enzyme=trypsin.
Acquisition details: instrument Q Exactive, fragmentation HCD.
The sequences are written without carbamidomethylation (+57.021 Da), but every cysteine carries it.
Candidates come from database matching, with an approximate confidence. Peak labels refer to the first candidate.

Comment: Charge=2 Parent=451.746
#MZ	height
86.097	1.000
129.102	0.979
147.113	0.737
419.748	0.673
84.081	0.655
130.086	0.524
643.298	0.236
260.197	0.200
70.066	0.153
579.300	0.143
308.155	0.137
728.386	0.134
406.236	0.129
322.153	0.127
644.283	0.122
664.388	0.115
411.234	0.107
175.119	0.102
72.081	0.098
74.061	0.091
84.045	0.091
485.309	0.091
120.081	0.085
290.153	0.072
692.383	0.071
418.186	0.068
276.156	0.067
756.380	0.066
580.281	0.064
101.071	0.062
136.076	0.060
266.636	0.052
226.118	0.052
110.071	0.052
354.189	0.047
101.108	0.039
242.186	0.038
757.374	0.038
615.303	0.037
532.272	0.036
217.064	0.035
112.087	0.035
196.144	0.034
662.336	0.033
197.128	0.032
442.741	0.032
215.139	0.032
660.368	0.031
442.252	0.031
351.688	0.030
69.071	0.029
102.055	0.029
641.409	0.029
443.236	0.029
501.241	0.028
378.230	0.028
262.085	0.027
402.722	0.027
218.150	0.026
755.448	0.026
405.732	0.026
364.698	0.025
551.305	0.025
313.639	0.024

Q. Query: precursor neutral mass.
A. M = (m/z − 1.00728) × 2 = 901.477 Da.

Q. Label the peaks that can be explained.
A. Imm-L/I at 86.097; y1-18 at 129.102; y1 at 147.113; precursor-64(2+) at 419.748; Imm-K-17 at 84.081; y1-17 at 130.086; b5 at 643.298; y2 at 260.197; Imm-P at 70.066; b5-64 at 579.300; a6 at 728.386; b5(2+) at 322.153; Imm-Q-17 at 84.045; y4 at 485.309; b6-64 at 692.383; b3 at 418.186; b6 at 756.380; Imm-Q at 101.071; int. PQ at 226.118; b3-64 at 354.189; Imm-K at 101.108; y2-18 at 242.186; a5 at 615.303; Imm-R-17 at 112.087; precursor-18(2+) at 442.741; y5 at 641.409; precursor-17(2+) at 443.236; y6(2+) at 378.230; b2 at 262.085; y6 at 755.448; b5-17(2+) at 313.639

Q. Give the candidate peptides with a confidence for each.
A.
1. M[Oxidation]NRPQIK [almost certain, 99%]

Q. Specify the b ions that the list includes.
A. b2, b3, b5 and b6.